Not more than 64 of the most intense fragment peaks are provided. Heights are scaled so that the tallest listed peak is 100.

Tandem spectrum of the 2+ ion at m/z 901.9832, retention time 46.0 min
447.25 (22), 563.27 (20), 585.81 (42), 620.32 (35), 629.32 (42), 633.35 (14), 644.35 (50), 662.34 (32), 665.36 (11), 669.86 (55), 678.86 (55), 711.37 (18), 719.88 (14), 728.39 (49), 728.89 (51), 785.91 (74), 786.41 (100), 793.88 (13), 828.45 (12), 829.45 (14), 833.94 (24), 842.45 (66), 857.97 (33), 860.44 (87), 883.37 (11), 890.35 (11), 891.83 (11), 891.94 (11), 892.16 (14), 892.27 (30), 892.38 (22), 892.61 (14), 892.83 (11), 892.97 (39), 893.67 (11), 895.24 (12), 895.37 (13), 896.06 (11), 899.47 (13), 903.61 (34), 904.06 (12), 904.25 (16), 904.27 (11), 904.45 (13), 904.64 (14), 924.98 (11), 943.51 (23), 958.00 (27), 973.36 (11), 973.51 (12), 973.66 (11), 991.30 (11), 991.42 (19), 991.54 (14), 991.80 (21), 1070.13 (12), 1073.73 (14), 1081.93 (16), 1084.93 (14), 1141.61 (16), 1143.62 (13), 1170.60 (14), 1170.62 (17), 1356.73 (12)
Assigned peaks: 447.25 = y4; 633.35 = y6; 943.51 = y9; 1141.61 = y11; 563.27 = b5; 662.34 = b6; 860.44 = b8; 1170.60 = b11; 585.81 = b11²⁺; 629.32 = b12²⁺; 1356.73 = b13; 678.86 = b13²⁺; 728.39 = b14²⁺; 785.91 = b15²⁺; 842.45 = b16²⁺; 828.45 = y8-H2O; 620.32 = b12-H2O²⁺; 669.86 = b13-H2O²⁺; 719.88 = b14-NH3²⁺; 833.94 = b16-NH3²⁺; 892.97 = prec-H2O²⁺; 728.89 = b14²⁺ 13C; 786.41 = b15²⁺ 13C
Suggested sequence: GMAFRVPTPNVSVVDLT (0.99)
Calculated monoisotopic mass: 1801.9397 Da; Mass error: +6.8 ppm; Intensity explained: 58%; Backbone bonds with an ion: 9 of 16; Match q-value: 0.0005

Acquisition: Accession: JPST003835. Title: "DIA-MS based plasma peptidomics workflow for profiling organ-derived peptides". The sample was sourced from Mus musculus. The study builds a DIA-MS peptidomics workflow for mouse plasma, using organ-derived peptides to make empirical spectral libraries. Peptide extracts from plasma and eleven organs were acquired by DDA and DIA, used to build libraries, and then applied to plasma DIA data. Conditions of this sample: material: liver; extract: endogenous peptide extract. Take into account that no protease digestion was applied to these peptides. Tandem mass spectra were obtained on timsTOF HT.